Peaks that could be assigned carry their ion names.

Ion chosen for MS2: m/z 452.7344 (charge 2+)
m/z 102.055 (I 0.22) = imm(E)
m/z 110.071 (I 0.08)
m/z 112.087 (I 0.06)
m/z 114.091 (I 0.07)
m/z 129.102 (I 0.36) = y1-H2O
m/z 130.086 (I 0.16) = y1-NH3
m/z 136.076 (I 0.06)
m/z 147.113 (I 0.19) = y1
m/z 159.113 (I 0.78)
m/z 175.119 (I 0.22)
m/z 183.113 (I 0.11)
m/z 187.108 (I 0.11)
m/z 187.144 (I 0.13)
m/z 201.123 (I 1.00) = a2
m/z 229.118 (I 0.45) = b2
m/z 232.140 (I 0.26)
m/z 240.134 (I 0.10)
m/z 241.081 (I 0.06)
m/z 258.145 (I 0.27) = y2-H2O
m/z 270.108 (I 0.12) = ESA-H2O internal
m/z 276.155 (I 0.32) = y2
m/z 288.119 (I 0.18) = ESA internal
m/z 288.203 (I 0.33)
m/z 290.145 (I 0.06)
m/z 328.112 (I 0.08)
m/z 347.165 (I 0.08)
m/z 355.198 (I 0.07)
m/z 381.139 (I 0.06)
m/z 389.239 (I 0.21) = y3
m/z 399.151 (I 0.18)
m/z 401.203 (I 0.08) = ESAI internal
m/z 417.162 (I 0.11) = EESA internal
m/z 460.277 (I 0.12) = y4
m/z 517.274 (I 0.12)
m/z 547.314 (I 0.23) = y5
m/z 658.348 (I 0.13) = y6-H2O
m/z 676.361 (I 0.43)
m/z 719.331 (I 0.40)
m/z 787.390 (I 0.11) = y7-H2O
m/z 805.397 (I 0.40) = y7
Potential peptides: {"VEESAIEK": "99%"}
Modified residues: none
Precursor error: -0.8 ppm
Explained intensity: 55%
Bonds covered: 7 of 7
Neutral mass: 903.454 Da
Order not fixed by the main ion series: none

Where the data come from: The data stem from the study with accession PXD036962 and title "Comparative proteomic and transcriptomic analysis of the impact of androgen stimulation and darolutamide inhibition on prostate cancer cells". This sample is of Homo sapiens origin. Sample details: strain: VCaP; material: prostate cancer cell line. Enzymatic digestion was performed using trypsin. These are HCD spectra acquired on Q Exactive Plus.